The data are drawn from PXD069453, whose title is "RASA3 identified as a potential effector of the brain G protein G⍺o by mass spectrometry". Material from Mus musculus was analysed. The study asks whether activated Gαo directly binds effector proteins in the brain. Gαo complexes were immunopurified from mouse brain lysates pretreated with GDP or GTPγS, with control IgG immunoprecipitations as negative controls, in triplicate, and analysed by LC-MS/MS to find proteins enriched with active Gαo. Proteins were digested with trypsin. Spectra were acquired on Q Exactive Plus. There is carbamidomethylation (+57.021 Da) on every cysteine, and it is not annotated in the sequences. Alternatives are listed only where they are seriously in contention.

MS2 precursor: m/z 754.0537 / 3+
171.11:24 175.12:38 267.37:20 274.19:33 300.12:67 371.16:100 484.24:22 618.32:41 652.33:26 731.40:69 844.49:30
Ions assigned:
175.12 → y1 +R
274.19 → y2 +V
618.32 → y5 +TQD
731.40 → y6 +L
844.49 → y7 +L
300.12 → b3 +(+26)-TGD
371.16 → b4 +A
484.24 → b5 +I
652.33 → b7-H2O
171.11 → int VA
Candidate sequences: {"(+26)-TGDAISVMSEVAQTLLTQDVR": "40%", "other": "60%"}
Measured neutral mass: 2259.139 Da